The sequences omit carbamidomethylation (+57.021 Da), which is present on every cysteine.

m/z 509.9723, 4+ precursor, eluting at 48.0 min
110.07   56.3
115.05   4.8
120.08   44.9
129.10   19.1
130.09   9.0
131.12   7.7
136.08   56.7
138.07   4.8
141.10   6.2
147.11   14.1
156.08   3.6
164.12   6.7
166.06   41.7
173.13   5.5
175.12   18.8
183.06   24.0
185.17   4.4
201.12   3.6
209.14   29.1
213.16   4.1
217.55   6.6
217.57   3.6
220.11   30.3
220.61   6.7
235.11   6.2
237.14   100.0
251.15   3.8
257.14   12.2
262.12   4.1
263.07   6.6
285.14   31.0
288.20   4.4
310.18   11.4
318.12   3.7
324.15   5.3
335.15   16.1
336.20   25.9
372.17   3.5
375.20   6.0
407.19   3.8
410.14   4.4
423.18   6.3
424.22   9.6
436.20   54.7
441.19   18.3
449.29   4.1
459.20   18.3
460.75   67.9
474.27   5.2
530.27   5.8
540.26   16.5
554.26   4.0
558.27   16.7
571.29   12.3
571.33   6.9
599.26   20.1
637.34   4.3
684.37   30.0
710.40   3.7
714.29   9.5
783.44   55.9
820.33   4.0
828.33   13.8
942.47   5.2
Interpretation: HFSSVM[Oxidation]DFK[GG]NDYTCR
Conf.: 99%
Mods: oxidation on M6 and a diglycine remnant of ubiquitin on K9
Chemical formula: C86H125N25O29S2
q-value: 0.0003
Species: Homo sapiens
Measured neutral mass: 2035.860 Da
Ion assignments: 175.12 y1; 335.15 y2; 436.20 y3; 599.26 y4; 714.29 y5; 828.33 y6; 285.14 b2; 372.17 b3; 459.20 b4; 558.27 b5; 820.33 b7; 318.12 y2-NH3; 441.19 b4-H2O; 540.26 b5-H2O; 257.14 a2; 530.27 a5; 410.14 M[Oxidation]DF internal; 110.07 imm(H); 120.08 imm(F); 136.08 imm(Y)
Probable co-eluting peptide: VHVIFNYK/2 at m/z 510.29, with 147.11 y1; 237.14 b2; 310.18 y2; 336.20 b3; 424.22 y3; 449.29 b4; 571.29 y4; 684.37 y5; 710.40 b6; 783.44 y6

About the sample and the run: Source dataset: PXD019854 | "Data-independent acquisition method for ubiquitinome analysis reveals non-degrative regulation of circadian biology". The analysed material came from Homo sapiens. Proteins were cut into peptides with trypsin. Tandem mass spectra were obtained on Q Exactive by means of HCD fragmentation.